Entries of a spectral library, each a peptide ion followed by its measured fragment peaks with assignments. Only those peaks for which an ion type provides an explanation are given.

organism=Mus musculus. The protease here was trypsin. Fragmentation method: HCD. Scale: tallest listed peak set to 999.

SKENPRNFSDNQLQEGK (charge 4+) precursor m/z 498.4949
1) (101.071,132) imm(Q)
2) (102.055,38) imm(E)
3) (120.081,179) imm(F)
4) (129.102,999) y1-H2O
5) (130.086,152) y1-NH3
6) (147.113,189) y1
7) (186.124,77) y2-H2O
8) (187.108,34) y2-NH3
9) (198.124,48) b2-H2O
10) (204.134,293) y2
11) (212.103,78) NP internal
12) (216.134,171) b2
13) (230.077,40) DN internal
14) (240.098,70) QE-H2O internal
15) (242.150,122) QL internal
16) (258.108,34) QE internal
17) (315.130,55) QEG internal
18) (315.166,257) y3-H2O
19) (327.166,61) b3-H2O
20) (333.177,127) y3
21) (345.177,74) b3
22) (413.712,92) b7++
23) (443.224,176) y4-H2O
24) (444.208,353) y4-NH3
25) (459.219,41) b4
26) (461.235,175) y4
27) (487.246,110) b8++
28) (530.762,56) b9++
29) (574.320,207) y5
30) (588.276,138) b10++
31) (645.298,56) b11++
32) (685.351,50) y6-NH3
33) (700.813,49) b12-NH3++
34) (717.332,76) PRNFSD internal
P(correct): 99%

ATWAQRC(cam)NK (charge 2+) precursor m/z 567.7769
1) (129.102,505) y1-H2O
2) (130.086,151) y1-NH3
3) (133.043,30) imm(C(cam))
4) (145.097,217) a2
5) (147.113,156) y1
6) (155.082,40) b2-H2O
7) (159.092,999) imm(W)
8) (173.092,155) b2
9) (230.129,39) WA-CO internal
10) (258.124,30) WA internal
11) (260.139,113) TW-CO internal
12) (270.124,40) TW-H2O internal
13) (288.134,47) TW internal
14) (341.161,100) b3-H2O
15) (356.204,34) AQR internal
16) (388.696,50) y6++
17) (421.186,33) y3
18) (473.222,56) y7-NH3++
19) (481.735,129) y7++
20) (532.258,58) y8++
21) (559.281,35) y4-H2O
22) (560.261,30) y4-NH3
23) (577.287,49) y4
24) (688.320,78) y5-NH3
25) (705.346,178) y5
26) (759.356,180) y6-NH3
27) (776.383,415) y6
28) (945.436,68) y7-NH3
29) (962.462,206) y7
P(correct): 99%

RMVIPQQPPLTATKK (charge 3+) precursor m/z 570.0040
1) (101.071,230) imm(Q)
2) (129.103,564) y1-H2O
3) (130.086,275) y1-NH3
4) (147.113,270) y1
5) (183.149,111) IP-CO internal
6) (198.124,51) PQ-CO internal
7) (211.144,59) IP internal
8) (226.119,260) PQ internal
9) (230.150,82) TK internal
10) (275.209,28) y2
11) (294.181,47) PLT-H2O internal
12) (308.196,66) PPL internal
13) (312.192,28) PLT internal
14) (354.177,104) PQQ internal
15) (359.222,64) a3
16) (379.742,81) y7++
17) (383.229,49) PLTA internal
18) (387.218,161) b3
19) (428.268,80) y8++
20) (472.307,339) a4
21) (480.282,47) PPLTA internal
22) (500.302,999) b4
23) (548.340,70) y5
24) (581.328,67) PPLTAT internal
25) (612.371,26) PLTATK internal
26) (661.425,26) y6
27) (697.418,97) a6
28) (725.414,337) b6
29) (758.477,205) y7
30) (825.480,181) a7
31) (837.518,43) y8-H2O
32) (853.472,145) b7
33) (855.530,454) y8
34) (966.567,47) y9-NH3
P(correct): 99%